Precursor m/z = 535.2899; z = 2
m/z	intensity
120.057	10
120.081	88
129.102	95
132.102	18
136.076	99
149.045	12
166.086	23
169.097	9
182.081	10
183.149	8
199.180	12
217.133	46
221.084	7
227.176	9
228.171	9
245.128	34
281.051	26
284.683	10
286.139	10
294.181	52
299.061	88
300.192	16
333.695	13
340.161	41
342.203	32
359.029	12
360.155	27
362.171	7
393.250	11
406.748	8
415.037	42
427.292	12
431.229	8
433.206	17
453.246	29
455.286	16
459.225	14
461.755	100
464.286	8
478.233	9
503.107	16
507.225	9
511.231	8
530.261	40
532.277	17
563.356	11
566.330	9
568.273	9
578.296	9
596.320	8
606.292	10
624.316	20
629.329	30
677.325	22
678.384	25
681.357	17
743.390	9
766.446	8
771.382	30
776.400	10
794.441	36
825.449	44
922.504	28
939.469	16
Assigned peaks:
y1 166.086
y2 294.181
y3 393.250
y4 464.286
y5 563.356
y6 678.384
y7 825.449
y8 922.504
y8++ 461.755
b2 245.128
b4 507.225
b5 606.292
b6 677.325
b7 776.400
y8-NH3++ 453.246
a2 217.133
a5 578.296
DVA internal 286.139
PFD internal 360.155
FDV internal 362.171
FDVA internal 433.206
PFDV internal 459.225
PFDVA internal 530.261
PFDVAV internal 629.329
imm. F 120.081
Call: FPFDVAVKF
Reliability: confident
Other candidates: none
Molecular formula: C55H76N10O12; Theoretical neutral mass: 1068.5644 Da; Mass error: +0.8 ppm; Intensity explained: 46%; Bonds covered: 8 of 8; Protein match: Trafficking protein particle complex subunit 11 (TRAPPC11, Q7Z392); Stretches of unproven order: none

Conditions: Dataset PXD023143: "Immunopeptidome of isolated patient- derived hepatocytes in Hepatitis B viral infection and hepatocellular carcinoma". The specimen is from Homo sapiens. Prep note: protease digestion skipped. Instrument: Orbitrap Fusion Lumos, HCD.